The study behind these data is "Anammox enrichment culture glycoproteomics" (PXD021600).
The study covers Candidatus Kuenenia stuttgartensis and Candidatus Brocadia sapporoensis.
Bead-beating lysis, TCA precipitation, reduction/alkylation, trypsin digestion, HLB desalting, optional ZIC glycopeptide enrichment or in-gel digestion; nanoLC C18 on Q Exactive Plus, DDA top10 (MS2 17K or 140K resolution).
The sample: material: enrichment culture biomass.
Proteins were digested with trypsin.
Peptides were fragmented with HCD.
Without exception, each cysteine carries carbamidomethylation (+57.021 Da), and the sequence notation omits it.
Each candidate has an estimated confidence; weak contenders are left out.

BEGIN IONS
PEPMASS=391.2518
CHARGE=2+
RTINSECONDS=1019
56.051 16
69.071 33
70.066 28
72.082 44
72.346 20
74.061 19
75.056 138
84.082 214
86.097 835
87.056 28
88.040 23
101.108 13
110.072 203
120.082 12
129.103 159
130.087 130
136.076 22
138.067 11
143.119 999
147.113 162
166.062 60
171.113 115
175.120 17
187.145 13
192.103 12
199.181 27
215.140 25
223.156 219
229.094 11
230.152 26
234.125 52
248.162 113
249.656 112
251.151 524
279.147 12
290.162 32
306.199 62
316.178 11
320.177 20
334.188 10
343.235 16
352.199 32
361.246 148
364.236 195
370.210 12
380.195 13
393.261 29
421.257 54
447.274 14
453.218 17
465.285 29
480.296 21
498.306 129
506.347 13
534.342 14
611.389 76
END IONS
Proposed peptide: GIIHITK
Chance of being right: 0.98
Modifications: none | Elemental formula: C36H64N10O9 | Calculated mass: 780.4858 Da | Precursor mass error: +4.2 ppm | Cleavages seen: 5 of 6 | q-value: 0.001 | Observed mass: 780.489 Da
What each peak is: 147.113 (y1), 248.162 (y2), 361.246 (y3), 498.306 (y4), 249.656 (y4(2+)), 611.389 (y5), 306.199 (y5(2+)), 171.113 (b2), 421.257 (b4), 534.342 (b5), 129.103 (y1-H2O), 130.087 (y1-NH3), 230.152 (y2-H2O), 343.235 (y3-H2O), 480.296 (y4-H2O), 143.119 (a2), 393.261 (a4), 506.347 (a5), 187.145 (IT-CO internal), 215.140 (IT internal), 223.156 (IH-CO internal), 251.151 (IH internal), 334.188 (HIT-H2O internal), 352.199 (HIT internal), 364.236 (IIH internal), 465.285 (IHIT internal), 74.061 (T immonium), 84.082 (K-NH3 immonium), 86.097 (L/I immonium), 101.108 (K immonium), 110.072 (H immonium)